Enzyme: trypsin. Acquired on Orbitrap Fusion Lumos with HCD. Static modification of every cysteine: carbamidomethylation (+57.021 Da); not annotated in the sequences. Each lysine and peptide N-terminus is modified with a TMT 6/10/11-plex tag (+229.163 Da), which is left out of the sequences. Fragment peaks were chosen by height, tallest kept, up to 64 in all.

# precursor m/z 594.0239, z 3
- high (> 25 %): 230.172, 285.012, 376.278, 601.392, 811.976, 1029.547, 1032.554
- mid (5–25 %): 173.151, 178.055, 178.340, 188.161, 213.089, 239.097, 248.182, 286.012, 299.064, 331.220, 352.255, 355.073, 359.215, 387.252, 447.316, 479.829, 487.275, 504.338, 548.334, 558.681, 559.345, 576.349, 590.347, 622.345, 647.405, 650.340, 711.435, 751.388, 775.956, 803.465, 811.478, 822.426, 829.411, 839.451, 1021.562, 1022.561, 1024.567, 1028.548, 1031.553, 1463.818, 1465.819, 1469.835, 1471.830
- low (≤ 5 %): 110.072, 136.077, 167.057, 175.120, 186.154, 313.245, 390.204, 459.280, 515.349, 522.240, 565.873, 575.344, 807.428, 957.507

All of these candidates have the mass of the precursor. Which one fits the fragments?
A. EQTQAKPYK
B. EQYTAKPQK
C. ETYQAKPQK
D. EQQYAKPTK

EQYTAKPQK (B).

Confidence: 0.99
Matched peaks:
376.28 y1
504.34 y2
601.39 y3
479.83 y4²⁺
515.35 y5²⁺
565.87 y6²⁺
647.41 y7²⁺
711.44 y8²⁺
359.22 b1
487.28 b2
650.34 b3
751.39 b4
822.43 b5
590.35 b6²⁺
331.22 a1
459.28 a2
622.35 a3
136.08 immonium Y
230.17 tag ion